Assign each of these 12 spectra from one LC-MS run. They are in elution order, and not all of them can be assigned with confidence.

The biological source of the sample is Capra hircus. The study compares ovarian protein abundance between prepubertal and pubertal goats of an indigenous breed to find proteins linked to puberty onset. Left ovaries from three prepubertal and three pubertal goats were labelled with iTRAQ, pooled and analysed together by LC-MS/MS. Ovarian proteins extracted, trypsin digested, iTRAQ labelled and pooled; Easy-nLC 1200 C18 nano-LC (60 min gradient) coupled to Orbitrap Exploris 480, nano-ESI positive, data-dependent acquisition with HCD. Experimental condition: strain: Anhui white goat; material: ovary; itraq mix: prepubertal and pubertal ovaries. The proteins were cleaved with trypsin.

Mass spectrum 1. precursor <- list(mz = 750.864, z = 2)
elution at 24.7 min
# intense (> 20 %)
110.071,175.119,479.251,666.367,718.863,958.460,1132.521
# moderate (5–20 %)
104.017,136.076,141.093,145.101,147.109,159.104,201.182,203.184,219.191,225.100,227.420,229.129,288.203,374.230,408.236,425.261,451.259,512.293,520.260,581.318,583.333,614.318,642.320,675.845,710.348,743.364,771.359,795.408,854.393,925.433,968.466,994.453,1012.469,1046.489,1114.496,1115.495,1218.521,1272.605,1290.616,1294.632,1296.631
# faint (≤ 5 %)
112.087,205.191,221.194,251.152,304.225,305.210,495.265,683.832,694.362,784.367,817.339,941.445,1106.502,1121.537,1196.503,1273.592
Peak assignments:
110.071: immonium H
112.087: immonium R-NH3
136.076: immonium Y
175.119: y1
288.203: y2
305.210: whole tag
408.236: y3-NH3
425.261: y3
451.259: a1
479.251: b1
495.265: y4-NH3
512.293: y4
583.333: y5
614.318: a2
642.320: b2
666.367: y6-CH4SO
718.863: precursor-CH4SO^2
743.364: a3
771.359: b3
795.408: y7-CH4SO
925.433: b5-CH4SO
1012.469: b6-CH4SO
Peptide: [iTRAQ8plex]-C[Propionamide]YEM[Oxidation]ASHLR (fairly high, 90%)

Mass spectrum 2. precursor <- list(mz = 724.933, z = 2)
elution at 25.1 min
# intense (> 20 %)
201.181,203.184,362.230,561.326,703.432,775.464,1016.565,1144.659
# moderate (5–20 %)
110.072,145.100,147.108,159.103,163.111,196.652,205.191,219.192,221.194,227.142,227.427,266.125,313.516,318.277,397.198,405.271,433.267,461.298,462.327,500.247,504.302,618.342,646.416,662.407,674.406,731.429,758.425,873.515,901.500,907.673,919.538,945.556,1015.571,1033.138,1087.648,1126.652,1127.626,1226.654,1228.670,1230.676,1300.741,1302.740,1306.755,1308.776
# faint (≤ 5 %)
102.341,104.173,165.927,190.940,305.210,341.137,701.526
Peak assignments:
305.210: whole tag
405.271: a1
433.267: b1
504.302: b2
561.326: b3
646.416: a4
674.406: b4
758.425: b5-NH3
775.464: b5
945.556: y9
Peptide: [iTRAQ8plex]-QAGLTLQTLLS (fairly high, 85%); other (very low, 15%)

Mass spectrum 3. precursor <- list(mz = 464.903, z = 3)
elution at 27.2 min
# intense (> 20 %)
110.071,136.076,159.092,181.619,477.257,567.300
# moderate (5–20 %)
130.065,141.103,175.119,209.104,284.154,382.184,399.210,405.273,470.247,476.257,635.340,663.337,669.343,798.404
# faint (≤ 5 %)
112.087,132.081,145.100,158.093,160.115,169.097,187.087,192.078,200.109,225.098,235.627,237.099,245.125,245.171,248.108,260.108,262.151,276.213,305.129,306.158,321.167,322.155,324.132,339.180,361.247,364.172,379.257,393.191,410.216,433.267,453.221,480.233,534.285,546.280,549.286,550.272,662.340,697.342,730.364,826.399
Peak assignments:
110.071: immonium H
112.087: immonium R-NH3
136.076: immonium Y
141.103: int(PA-CO)
158.093: y1-NH3
159.092: immonium W
169.097: int(PA)
175.119: y1
200.109: y3^2
209.104: int(AH)
225.098: int(HS)
235.627: y4^2
245.125: y2-NH3
262.151: y2
284.154: y5^2
306.158: int(PAH)
382.184: y3-NH3
393.191: int(PAHS)
399.210: y3
453.221: y4-NH3
470.247: y4
477.257: b1
549.286: y5-H2O
550.272: y5-NH3
567.300: y5
635.340: a2
663.337: b2
730.364: y6
798.404: a3
826.399: b3
Peptide: [iTRAQ8plex]-D[Carbamidomethyl]WYPAHSR (fairly high, 90%)

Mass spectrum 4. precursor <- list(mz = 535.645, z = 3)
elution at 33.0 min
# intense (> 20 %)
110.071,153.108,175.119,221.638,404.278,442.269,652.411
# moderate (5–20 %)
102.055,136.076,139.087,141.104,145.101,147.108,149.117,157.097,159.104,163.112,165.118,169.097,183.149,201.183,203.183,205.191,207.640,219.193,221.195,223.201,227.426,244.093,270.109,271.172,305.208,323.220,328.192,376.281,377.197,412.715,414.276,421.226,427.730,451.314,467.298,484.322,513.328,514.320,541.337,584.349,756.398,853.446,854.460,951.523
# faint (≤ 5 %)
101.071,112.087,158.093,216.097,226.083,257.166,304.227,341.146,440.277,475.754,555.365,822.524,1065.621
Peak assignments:
110.071: immonium H
112.087: immonium R-NH3
158.093: y1-NH3
175.119: y1
221.638: b1^2
244.093: int(GDA)
270.109: int(PGD)
271.172: b2^2
305.208: whole tag
328.192: y3-NH3
341.146: int(PGDA)
414.276: a1
442.269: b1
475.754: y10^2
541.337: b2
584.349: y6
756.398: y8
853.446: y9
Peptide: [iTRAQ8plex]-HVLPPGDAPAGLR at M+1 (high, 99%)

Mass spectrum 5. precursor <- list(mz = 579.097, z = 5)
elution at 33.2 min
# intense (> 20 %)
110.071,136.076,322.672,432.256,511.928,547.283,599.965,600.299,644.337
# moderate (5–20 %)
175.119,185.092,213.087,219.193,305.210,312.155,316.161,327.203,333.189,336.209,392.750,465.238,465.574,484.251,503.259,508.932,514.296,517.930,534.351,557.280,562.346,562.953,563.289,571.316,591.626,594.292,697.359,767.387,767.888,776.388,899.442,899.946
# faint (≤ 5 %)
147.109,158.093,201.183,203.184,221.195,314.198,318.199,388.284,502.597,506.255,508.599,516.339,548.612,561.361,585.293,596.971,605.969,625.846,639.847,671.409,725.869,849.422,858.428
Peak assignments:
110.071: immonium H
136.076: immonium Y
158.093: y1-NH3
175.119: y1
185.092: int(PD-CO)
213.087: int(PD)
305.210: whole tag
312.155: int(VPD)
316.161: y3-NH3
322.672: y6^2
327.203: b3-H2O^2
333.189: y3
336.209: b3^2
392.750: b4^2
432.256: y4
465.238: b9^3
465.574: b9^3 13C
484.251: b10^3
514.296: b6^2
516.339: b2-H2O
517.930: b11^3
534.351: b2
547.283: y5
571.316: b7^2
605.969: b13^3
639.847: b8^2
644.337: y6
671.409: b3
697.359: b9^2
725.869: b10^2
767.387: b11-H2O^2
767.888: b11-NH3^2
776.388: b11^2
849.422: b12-NH3^2
899.442: b13-H2O^2
899.946: b13-NH3^2
Peptide: [iTRAQ8plex]-KTHIQDNHDGTYTVAYVPDVTGR (fairly high, 95%)

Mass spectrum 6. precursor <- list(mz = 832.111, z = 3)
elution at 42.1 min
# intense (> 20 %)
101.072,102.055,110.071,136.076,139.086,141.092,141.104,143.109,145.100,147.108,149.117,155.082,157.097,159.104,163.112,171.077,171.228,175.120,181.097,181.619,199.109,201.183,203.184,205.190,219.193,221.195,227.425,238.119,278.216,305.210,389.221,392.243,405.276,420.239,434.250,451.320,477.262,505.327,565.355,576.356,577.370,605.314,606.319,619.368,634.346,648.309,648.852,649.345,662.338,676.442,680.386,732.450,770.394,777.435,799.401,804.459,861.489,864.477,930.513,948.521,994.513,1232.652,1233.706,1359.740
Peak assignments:
102.055: immonium E
305.210: whole tag
389.221: y5^2
392.243: b1
451.320: y1
505.327: b2
565.355: y3
619.368: b3
680.386: y4
732.450: b4
777.435: y5
861.489: b5
864.477: y6
930.513: b6-H2O
948.521: b6
1232.652: b10
Peptide: [iTRAQ8plex]-SINLESLGGGPTAESPN[Deamidated]GGK[iTRAQ8plex] (high, 99%)

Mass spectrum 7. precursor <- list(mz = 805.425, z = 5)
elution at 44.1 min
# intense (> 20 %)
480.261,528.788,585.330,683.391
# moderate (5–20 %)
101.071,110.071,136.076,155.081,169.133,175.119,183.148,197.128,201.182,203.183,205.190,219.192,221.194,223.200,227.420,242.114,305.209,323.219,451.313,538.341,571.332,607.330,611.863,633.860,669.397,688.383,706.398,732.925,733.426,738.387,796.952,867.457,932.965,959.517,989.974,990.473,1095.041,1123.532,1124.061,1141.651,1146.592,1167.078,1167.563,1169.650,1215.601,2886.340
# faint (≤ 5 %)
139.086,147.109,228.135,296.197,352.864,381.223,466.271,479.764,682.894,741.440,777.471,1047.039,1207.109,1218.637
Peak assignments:
101.071: immonium Q
136.076: immonium Y
155.081: int(GP)
169.133: int(PV-CO)
197.128: int(PV)
228.135: int(VQ)
242.114: int(GPS)
296.197: int(PVV)
305.209: whole tag
451.313: y1
480.261: b6^2
528.788: b7^2
538.341: y2
585.330: b8^2
633.860: b9^2
683.391: b10^2
732.925: b11^2
733.426: b11^2 13C
738.387: y10^2
796.952: b12^2
932.965: y13^2
959.517: b6
989.974: y14^2
990.473: y14^2 13C
1095.041: y16^2
1141.651: a8
1167.078: y18^2
1169.650: b8
1215.601: y19^2
1218.637: y8
Peptide: [iTRAQ8plex]-ERGPSQPLPVVQPSGPINMEETRPEGSYFSK[iTRAQ8plex] at M+1 (high, 98%)

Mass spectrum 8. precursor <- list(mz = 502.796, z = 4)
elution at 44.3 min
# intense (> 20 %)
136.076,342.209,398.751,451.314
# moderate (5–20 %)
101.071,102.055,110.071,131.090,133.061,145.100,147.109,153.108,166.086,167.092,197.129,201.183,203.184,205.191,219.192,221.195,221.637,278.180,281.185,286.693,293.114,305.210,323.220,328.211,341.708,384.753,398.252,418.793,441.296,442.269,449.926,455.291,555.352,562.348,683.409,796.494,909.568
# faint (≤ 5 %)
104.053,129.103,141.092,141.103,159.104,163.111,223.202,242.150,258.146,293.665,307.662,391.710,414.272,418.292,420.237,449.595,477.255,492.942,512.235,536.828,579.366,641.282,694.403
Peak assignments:
101.071: immonium Q
102.055: immonium E
110.071: immonium H
136.076: immonium Y
221.637: b1^2
242.150: int(LQ)
278.180: b2^2
293.114: int(YE)
305.210: whole tag
342.209: b3^2
398.751: b4^2
414.272: a1
442.269: b1
451.314: y1
455.291: b5^2
536.828: b6^2
555.352: b2
562.348: y2-NH3
579.366: y2
683.409: b3
694.403: y3
796.494: b4
909.568: b5
Peptide: [iTRAQ8plex]-HLQIIYEIN[Deamidated]QK[iTRAQ8plex] (fairly high, 85%); other (very low, 15%)

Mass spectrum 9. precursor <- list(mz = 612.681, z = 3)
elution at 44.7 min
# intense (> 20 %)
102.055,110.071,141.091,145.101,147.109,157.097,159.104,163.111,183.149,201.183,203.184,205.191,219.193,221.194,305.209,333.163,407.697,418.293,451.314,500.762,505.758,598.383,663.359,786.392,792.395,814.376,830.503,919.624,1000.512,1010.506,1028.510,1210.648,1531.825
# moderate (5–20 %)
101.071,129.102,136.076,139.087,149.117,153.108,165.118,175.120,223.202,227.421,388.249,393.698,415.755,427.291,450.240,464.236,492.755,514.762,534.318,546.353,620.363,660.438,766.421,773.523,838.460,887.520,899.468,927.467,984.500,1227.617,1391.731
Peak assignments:
101.071: immonium Q
102.055: immonium E
305.209: whole tag
451.314: y1
534.318: b2
598.383: y2
663.359: b3
786.392: a4
814.376: b4
899.468: a5
927.467: b5
1000.512: a6
1010.506: b6-H2O
1028.510: b6
Peptide: [iTRAQ8plex]-TQEELTPLFK[iTRAQ8plex] with a sodium ion in place of a proton (+21.982 Da) (unlocalised) (low, 40%); other (low, 60%)

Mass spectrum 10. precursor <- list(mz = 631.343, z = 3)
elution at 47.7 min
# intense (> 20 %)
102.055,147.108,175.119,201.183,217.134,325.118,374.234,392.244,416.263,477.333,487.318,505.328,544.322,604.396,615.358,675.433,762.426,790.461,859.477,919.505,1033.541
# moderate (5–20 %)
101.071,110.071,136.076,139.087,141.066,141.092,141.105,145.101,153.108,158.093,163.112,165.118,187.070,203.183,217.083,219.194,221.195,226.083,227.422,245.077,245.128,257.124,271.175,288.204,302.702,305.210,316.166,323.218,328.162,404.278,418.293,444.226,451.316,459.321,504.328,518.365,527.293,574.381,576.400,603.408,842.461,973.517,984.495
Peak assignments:
101.071: immonium Q
102.055: immonium E
158.093: y1-NH3
175.119: y1
187.070: int(AD)
217.083: int(DE-CO)
217.134: int(PF-CO)
245.077: int(DE)
245.128: int(PF)
257.124: int(AQG)
271.175: y2-NH3
288.204: y2
305.210: whole tag
316.166: int(PFA)
328.162: int(AQGA)
392.244: b1
416.263: y4
444.226: int(PFAQ)
477.333: a2
487.318: b2-H2O
505.328: b2
527.293: y5-NH3
544.322: y5
576.400: a3
604.396: b3
615.358: y6
675.433: b4
762.426: y7
790.461: b5
859.477: y8
919.505: b6
973.517: y9
1033.541: b7
Peptide: [iTRAQ8plex]-SLVADENPFAQGALR (high, 99%)

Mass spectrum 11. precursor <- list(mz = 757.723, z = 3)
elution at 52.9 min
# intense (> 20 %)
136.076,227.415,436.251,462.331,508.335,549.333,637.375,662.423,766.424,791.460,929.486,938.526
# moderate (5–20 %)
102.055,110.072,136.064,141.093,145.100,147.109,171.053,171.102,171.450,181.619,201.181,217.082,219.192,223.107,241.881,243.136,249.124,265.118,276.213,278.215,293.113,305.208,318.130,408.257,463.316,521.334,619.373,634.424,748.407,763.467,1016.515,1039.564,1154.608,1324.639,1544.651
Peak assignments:
102.055: immonium E
136.076: immonium Y
217.082: int(TD)
249.124: int(FT)
265.118: int(YE-CO)
293.113: int(YE)
318.130: int(TDT)
408.257: a1
436.251: b1
521.334: a2
549.333: b2
619.373: y2-H2O
634.424: a3
637.375: y2
662.423: b3
748.407: y3-H2O
763.467: a4
766.424: y3
791.460: b4
929.486: y4
938.526: b5
1016.515: y5
1039.564: b6
1154.608: b7
Peptide: [iTRAQ8plex]-MLLEFTDTSYEE[Carbamidomethyl]K[iTRAQ8plex] (medium, 75%); other (very low, 25%)

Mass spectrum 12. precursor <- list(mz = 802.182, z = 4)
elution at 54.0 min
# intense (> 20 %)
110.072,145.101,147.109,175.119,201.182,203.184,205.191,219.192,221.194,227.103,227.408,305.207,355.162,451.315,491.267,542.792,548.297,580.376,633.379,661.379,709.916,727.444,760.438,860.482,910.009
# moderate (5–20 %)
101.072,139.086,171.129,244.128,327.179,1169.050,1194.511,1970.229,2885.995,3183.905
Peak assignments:
101.072: immonium Q
175.119: y1
355.162: int(PEQ)
548.297: b3
580.376: y8^2
661.379: b4
709.916: y10^2
727.444: y7
760.438: b5
860.482: y12^2
910.009: y13^2
Peptide: [iTRAQ8plex]-GEGIVN[Deamidated]GTPEQVWDC[Carbamidomethyl]VK[iTRAQ8plex]PLAGTLR (medium, 80%); [iTRAQ8plex]-GEGIVNGTPEQVWDC[Carbamidomethyl]VK[iTRAQ8plex]PLAGTLR at M+1 (very low, 5%); other (very low, 15%)